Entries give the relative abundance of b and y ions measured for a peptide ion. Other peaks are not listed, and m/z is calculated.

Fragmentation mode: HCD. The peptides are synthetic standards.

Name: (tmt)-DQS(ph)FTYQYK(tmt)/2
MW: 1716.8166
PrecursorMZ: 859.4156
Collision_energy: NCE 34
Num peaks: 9
345.197 100 b1
376.276 85 y1
473.256 36 b2
539.339 65 y2
667.398 32 y3
830.461 32 y4
931.509 21 y5
1078.577 20 y6
1373.634 7 y8

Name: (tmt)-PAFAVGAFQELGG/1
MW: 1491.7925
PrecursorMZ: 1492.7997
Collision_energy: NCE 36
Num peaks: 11
327.223 2 b1
398.260 54 b2
545.328 89 b3
616.366 100 b4
715.434 41 b5
772.456 49 b6
843.493 31 b7
990.561 11 b8
1118.620 9 b9
1247.662 6 b10
1360.746 1 b11

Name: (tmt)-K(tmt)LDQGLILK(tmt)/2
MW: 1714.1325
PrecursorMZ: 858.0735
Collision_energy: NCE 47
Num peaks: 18
358.268 3 y4 2+
376.276 100 y1
472.302 17 b4 2+
489.360 54 y2
500.813 41 b5 2+
557.355 7 b6 2+
587.428 98 b1
602.444 20 y3
700.512 16 b2
772.549 7 y5
815.539 86 b3
900.608 7 y6
943.598 16 b4
1000.619 40 b5
1015.635 3 y7
1113.703 16 b6
1128.719 4 y8
1226.787 5 b7

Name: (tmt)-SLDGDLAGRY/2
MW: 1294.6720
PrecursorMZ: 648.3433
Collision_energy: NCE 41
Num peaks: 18
182.081 4 y1
317.202 21 b1
338.182 3 y2
395.204 4 y3
430.286 9 b2
466.241 6 y4
545.313 36 b3
557.806 5 b9 2+
579.325 52 y5
602.335 9 b4
694.352 2 y6
717.362 100 b5
751.373 34 y7
830.446 17 b6
866.400 5 y8
901.483 7 b7
958.504 5 b8
979.484 4 y9

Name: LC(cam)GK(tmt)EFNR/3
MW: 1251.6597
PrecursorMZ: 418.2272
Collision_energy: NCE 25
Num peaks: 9
175.119 3 y1
274.122 7 b2
289.162 2 y2
344.704 3 b4 2+
436.230 4 y3
461.769 4 y5 2+
490.280 100 y6 2+
565.273 6 y4
570.295 79 y7 2+

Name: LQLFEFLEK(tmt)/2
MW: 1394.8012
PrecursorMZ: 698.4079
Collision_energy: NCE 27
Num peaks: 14
242.150 100 b2
355.234 52 b3
376.276 43 y1
502.302 11 b4
505.318 70 y2
577.837 5 y7 2+
618.402 54 y3
631.345 13 b5
765.471 70 y4
778.413 11 b6
891.497 6 b7
894.513 58 y5
1041.582 54 y6
1154.666 37 y7

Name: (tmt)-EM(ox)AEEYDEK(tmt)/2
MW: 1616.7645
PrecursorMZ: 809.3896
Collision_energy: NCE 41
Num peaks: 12
359.213 87 b1
376.276 66 y1
505.318 100 y2
506.248 8 b2
577.285 3 b3
620.345 26 y3
706.328 6 b4
783.409 30 y4
835.370 4 b5
912.451 22 y5
1041.494 13 y6
1112.531 22 y7

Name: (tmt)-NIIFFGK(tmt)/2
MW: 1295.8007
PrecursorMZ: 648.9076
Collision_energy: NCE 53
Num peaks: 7
344.213 100 b1
376.276 3 y1
433.297 6 y2
457.297 22 b2
570.381 5 b3
580.366 3 y3
727.434 1 y4

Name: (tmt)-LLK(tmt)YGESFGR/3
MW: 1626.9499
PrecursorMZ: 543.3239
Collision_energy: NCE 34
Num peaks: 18
175.119 74 y1
232.140 7 y2
343.254 59 b1
379.209 10 y3
407.302 41 b3 2+
456.338 22 b2
466.241 69 y4
488.833 28 b4 2+
517.344 16 b5 2+
581.865 100 b6 2+
586.817 37 y8 2+
595.283 7 y5
625.381 86 b7 2+
643.359 61 y9 2+
652.305 23 y6
698.916 29 b8 2+
727.426 66 b9 2+
815.368 21 y7

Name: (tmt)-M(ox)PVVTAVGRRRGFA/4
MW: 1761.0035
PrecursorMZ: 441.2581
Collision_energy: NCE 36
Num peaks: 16
364.212 8 y10 3+
377.206 100 b1
381.728 1 y6 2+
397.235 6 y11 3+
450.246 4 y4
459.773 9 y8 2+
462.609 4 y13 3+
495.291 20 y9 2+
545.815 94 y10 2+
573.327 19 b3
578.839 2 b9 2+
595.349 79 y11 2+
606.347 2 y5
644.883 4 y12 2+
672.395 3 b4
693.410 2 y13 2+

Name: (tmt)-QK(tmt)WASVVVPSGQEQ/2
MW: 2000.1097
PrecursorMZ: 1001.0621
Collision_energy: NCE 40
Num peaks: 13
147.076 30 y1
276.119 12 y2
358.229 23 b1
629.390 90 b7 2+
645.284 30 y6
678.924 10 b8 2+
715.487 60 b2
901.566 43 b3
972.603 53 b4
1059.635 100 b5
1158.703 73 b6
1257.772 47 b7
1356.840 10 b8

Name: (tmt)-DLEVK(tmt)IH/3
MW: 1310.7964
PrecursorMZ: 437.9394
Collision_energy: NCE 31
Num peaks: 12
156.077 72 y1
269.161 10 y2
313.713 4 y3 2+
345.197 4 b1
363.247 4 y4 2+
458.281 4 b2
484.311 2 y6 2+
522.329 100 b5 2+
578.871 64 b6 2+
587.324 12 b3
626.419 2 y3
686.392 2 b4

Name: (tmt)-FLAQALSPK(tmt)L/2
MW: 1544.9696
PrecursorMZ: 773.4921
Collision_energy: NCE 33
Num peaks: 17
377.239 70 b1
429.287 1 y6 2+
489.360 4 y2
490.323 59 b2
561.360 48 b3
586.413 100 y3
673.445 56 y4
689.418 37 b4
707.945 39 b9 2+
760.456 32 b5
786.529 25 y5
857.566 21 y6
873.540 24 b6
960.572 26 b7
985.624 13 y7
1056.661 18 y8
1169.745 11 y9